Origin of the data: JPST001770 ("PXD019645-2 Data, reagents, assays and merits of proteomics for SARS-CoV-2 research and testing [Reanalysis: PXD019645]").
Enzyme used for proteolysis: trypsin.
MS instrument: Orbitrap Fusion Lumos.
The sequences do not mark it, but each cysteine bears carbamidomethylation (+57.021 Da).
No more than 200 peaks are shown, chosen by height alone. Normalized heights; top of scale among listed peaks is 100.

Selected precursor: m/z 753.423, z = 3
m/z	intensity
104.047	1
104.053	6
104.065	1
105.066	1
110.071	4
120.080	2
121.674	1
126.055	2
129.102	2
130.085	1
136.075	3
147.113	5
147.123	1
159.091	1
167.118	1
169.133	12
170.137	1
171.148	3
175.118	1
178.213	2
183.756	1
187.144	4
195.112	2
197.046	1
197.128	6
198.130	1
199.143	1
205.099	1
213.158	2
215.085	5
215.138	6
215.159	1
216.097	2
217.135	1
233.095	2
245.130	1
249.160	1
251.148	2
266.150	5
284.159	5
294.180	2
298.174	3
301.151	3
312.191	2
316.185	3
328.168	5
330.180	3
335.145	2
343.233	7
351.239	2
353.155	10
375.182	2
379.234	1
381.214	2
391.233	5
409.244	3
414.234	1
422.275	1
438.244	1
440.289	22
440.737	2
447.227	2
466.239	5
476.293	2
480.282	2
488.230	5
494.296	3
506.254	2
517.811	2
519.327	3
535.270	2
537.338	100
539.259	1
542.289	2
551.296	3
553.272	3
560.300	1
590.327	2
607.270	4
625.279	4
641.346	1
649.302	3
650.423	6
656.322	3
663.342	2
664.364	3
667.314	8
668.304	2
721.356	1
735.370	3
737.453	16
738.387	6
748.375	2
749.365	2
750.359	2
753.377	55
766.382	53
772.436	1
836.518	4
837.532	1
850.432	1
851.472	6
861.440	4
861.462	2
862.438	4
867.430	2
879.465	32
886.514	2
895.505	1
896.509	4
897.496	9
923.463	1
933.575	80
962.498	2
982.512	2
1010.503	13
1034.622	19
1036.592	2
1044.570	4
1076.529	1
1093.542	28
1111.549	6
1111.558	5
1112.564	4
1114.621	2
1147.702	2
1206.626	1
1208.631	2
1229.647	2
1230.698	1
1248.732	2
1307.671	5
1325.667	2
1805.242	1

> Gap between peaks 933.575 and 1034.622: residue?
Delta = 101.047; match: threonine (T) (residue mass 101.048).

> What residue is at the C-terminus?
K = lysine.

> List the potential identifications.
SQHLSNVLMTLTPVSLPPPVK, confident

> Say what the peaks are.
y1 at 147.113; y3 at 343.233; y4 at 440.289; y5 at 537.338; y6 at 650.423; y7 at 737.453; y8 at 836.518; y9 at 933.575; y10 at 1034.622; y10^2 at 517.811; y11 at 1147.702; b2 at 216.097; b3 at 353.155; b4 at 466.239; b5 at 553.272; b6 at 667.314; b7 at 766.382; b8 at 879.465; b9 at 1010.503; b10 at 1111.558; b12 at 1325.667; b12^2 at 663.342; b16^2 at 861.462; y1-H2O at 129.102; y1-NH3 at 130.085; y4-H2O at 422.275; b3-H2O at 335.145; b6-H2O at 649.302; b7-H2O at 748.375; b7-NH3 at 749.365; b7-NH3^2 at 375.182; b10-H2O at 1093.542; b11-H2O at 1206.626; b12-H2O at 1307.671; a4 at 438.244; a7 at 738.387; a8 at 851.472; a9 at 982.512; internal PP-CO at 167.118; internal PV-CO at 169.133; internal TL-CO at 187.144; internal PP at 195.112; internal PV at 197.128; internal MT-CO at 205.099; internal VL at 213.158; internal MT-H2O at 215.085; internal TL at 215.138; internal LM-CO at 217.135; internal MT at 233.095; internal LM at 245.130; internal HL at 251.148; internal PVS-H2O at 266.150; internal PVS at 284.159; internal PPV at 294.180; internal TPV at 298.174; internal SNV at 301.151; internal LTP at 312.191; internal TLT at 316.185; internal PPPV at 391.233; internal LSNV at 414.234; internal MTLT at 447.227; internal PVSLP at 494.296; immonium M at 104.053; immonium H at 110.071; internal PV-CO+i at 170.137; internal PV+i at 198.130; b10+i at 1112.564

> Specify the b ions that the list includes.
b2, b3, b4, b5, b6, b7, b8, b9, b10, b12 and b16.

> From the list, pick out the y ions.
y1, y3, y4, y5, y6, y7, y8, y9, y10 and y11.